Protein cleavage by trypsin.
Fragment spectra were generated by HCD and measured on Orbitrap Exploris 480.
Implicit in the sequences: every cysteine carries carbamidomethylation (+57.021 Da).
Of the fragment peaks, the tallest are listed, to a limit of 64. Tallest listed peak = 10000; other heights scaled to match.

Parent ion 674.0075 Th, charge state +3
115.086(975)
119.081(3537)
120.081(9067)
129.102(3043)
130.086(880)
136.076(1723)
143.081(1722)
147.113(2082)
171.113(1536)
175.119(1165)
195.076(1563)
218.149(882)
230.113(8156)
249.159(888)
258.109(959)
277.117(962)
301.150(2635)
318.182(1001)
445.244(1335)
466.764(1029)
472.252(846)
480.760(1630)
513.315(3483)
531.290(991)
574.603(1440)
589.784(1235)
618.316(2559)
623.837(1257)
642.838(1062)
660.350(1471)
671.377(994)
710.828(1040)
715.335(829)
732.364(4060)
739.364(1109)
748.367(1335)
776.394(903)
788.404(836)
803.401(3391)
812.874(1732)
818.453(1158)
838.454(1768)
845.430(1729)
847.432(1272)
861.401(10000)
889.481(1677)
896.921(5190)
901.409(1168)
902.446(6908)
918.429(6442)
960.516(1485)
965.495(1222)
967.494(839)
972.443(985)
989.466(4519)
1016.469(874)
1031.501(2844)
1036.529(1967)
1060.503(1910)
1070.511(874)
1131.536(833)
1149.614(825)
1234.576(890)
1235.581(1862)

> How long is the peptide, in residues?
The peptide is 20 residues long.

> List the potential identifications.
IDKNSIFAAAADANSNQAAK (near certain, 99%)

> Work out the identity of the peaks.
147.113 y1+; 218.149 y2+; 531.290 y5+; 618.316 y6+; 732.364 y7+; 803.401 y8+; 918.429 y9+; 989.466 y10+; 1060.503 y11+; 1131.536 y12+; 671.377 b6+; 818.453 b7+; 889.481 b8+; 445.244 b8++; 960.516 b9+; 480.760 b9++; 129.102 y1-H2O+; 130.086 y1-NH3+; 301.150 y6-NH3++; 715.335 y7-NH3+; 901.409 y9-NH3+; 972.443 y10-NH3+; 472.252 b9-NH3++; 258.109 int. AAD; 120.081 F immonium
Likely also present: IGFEGGQM[Oxidation]PIQR, 2+, precursor 674.84. Ions: 171.113 b2+; 175.119 y1+; 318.182 b3+; 513.315 y4+; 660.350 y5+; 788.404 y6+; 845.430 y7+; 902.446 y8+; 1031.501 y9+; 1235.581 y11+